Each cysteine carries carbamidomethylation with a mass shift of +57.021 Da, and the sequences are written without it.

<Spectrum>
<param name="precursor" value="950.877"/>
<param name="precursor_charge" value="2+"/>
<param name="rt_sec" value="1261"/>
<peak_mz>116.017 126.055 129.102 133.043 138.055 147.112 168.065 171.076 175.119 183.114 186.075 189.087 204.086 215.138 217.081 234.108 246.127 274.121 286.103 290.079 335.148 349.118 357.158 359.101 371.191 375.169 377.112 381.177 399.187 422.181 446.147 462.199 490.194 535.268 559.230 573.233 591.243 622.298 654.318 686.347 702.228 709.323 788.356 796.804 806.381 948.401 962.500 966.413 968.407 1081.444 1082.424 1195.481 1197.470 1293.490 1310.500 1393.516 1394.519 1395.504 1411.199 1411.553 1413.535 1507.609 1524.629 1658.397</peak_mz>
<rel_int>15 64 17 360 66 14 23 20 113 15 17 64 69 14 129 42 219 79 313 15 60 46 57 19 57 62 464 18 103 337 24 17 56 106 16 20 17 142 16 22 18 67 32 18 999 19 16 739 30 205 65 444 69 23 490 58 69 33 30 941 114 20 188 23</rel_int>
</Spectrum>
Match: SECITDNDCPSSLSCR [99%]
PTMs: only the fixed ones; Formula: C71H117N23O32S3; Intensity explained: 82%; Protein match: Uncharacterized protein LOC551170 isoform X1 (LOC551170, A0A7M7KZT6); Residues: 17612-17627; Species: Apis mellifera; Order not fixed by the main ion series: S1-E2
Annotation: y7 (806.381); y12 (1411.553); y8 (966.413); y11 (1310.500); b3 (377.112); y10 (1195.481); imm(C(cam)) (133.043); y3 (422.181); int CI-CO (246.127); y9 (1081.444); y13 (1524.629); y5 (622.298); b2 (217.081); y1 (175.119); y4 (535.268); int CI (274.121); y12-NH3 (1394.519); y6 (709.323); a2 (189.087); int CIT (375.169); y2 (335.148); int CIT-H2O (357.158); b4 (490.194); a3 (349.118); y11-NH3 (1293.490); y13-NH3 (1507.609); b5-H2O (573.233); b3-H2O (359.101); y8-H2O (948.401); a4 (462.199); b5 (591.243); int EC (290.079); int IT (215.138)

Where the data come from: The material is from Apis mellifera. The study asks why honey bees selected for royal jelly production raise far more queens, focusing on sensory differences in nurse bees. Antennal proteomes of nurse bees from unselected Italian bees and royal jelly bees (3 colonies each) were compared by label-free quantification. The enzyme used for digestion was trypsin. Instrument = Q Exactive.